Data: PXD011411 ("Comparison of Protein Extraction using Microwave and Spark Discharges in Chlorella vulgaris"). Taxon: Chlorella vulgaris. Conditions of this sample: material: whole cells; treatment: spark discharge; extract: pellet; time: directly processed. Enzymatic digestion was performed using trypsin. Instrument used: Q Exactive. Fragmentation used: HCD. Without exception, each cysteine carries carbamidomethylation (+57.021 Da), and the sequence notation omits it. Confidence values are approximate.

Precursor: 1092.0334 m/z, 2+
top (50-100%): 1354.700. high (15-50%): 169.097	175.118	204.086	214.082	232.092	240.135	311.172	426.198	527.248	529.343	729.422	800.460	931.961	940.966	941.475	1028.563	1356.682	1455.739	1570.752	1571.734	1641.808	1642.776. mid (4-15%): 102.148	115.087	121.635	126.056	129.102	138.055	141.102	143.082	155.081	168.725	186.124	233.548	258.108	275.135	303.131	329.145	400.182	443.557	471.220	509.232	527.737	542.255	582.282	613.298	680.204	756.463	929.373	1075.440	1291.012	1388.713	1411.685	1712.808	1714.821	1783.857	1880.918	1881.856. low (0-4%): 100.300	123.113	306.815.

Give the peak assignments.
[(115.09, "internal AA-CO"), (141.10, "internal AP-CO"), (143.08, "internal AA"), (169.10, "internal AP"), (175.12, "y1"), (214.08, "b3-H2O"), (232.09, "b3"), (240.14, "internal APA"), (258.11, "internal EQ"), (275.14, "a4"), (303.13, "b4"), (311.17, "internal APAA"), (329.15, "internal AEQ"), (400.18, "b5"), (426.20, "internal PAAAD"), (471.22, "b6"), (527.25, "internal PAAADT"), (529.34, "y4"), (542.26, "b7"), (613.30, "b8"), (729.42, "y6"), (800.46, "y7"), (931.96, "y18-H2O++"), (940.97, "y18++"), (941.48, "y18++ 13C"), (1028.56, "y9"), (1354.70, "y12"), (1455.74, "y13"), (1570.75, "y14"), (1641.81, "y15"), (1783.86, "y17"), (1880.92, "y18")]

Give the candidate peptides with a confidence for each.
SSGAPAAADTPNDEVAAEQLLR (0.99)

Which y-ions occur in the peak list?
y1, y4, y6, y7, y9, y12, y13, y14, y15, y17 and y18.

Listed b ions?
b3, b4, b5, b6, b7 and b8.

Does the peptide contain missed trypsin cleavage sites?
Missed sites: 0.

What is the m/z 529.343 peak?
m/z 529.343 is due to y4, that is, the last 4 residues (QLLR), charge 1+.